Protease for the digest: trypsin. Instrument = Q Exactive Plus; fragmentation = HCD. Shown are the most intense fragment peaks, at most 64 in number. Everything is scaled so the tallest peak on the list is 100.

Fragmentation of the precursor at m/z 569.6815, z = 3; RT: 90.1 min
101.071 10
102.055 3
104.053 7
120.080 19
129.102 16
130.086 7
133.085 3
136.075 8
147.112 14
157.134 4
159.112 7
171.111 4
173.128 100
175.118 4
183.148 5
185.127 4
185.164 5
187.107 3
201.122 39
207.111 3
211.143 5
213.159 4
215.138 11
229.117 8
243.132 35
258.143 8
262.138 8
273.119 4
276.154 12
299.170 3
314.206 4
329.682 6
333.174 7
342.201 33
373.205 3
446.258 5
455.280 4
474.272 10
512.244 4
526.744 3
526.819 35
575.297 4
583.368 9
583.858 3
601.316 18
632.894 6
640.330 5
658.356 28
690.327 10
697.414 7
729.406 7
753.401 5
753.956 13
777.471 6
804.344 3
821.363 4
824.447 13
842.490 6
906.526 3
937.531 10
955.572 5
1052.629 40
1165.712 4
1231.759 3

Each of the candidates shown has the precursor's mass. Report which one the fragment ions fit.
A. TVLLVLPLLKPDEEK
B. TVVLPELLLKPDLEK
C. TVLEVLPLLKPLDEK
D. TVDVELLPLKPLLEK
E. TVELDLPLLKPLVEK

Final answer: C, TVLEVLPLLKPLDEK. A count of matched b and y ions gives 6 for A, 8 for B, 14 for C, 4 for D and 5 for E.

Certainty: 99%
Interpreted peaks: 102.055 (Imm-E); 129.102 (y1-H2O); 130.086 (y1-NH3); 147.112 (y1); 173.128 (a2); 183.148 (internal LP-CO); 185.164 (internal VL-CO); 201.122 (b2); 211.143 (internal LP); 213.159 (internal VL); 215.138 (internal LE-CO); 229.117 (internal EV); 243.132 (internal LE); 258.143 (y2-H2O); 276.154 (y2); 314.206 (b3); 342.201 (internal VLE); 455.280 (internal LEVL); 526.819 (y9++); 601.316 (y5); 632.894 (y11++); 697.414 (y12++); 729.406 (y6); 753.956 (y13++); 842.490 (y7); 955.572 (y8); 1052.629 (y9); 1165.712 (y10)
Probable second peptide in the scan: KAPDDILALIPSPVMK, charge 3, m/z 570.00; its peaks: 474.272 (y4); 640.330 (b6); 658.356 (y6); 824.447 (b8); 937.531 (b9)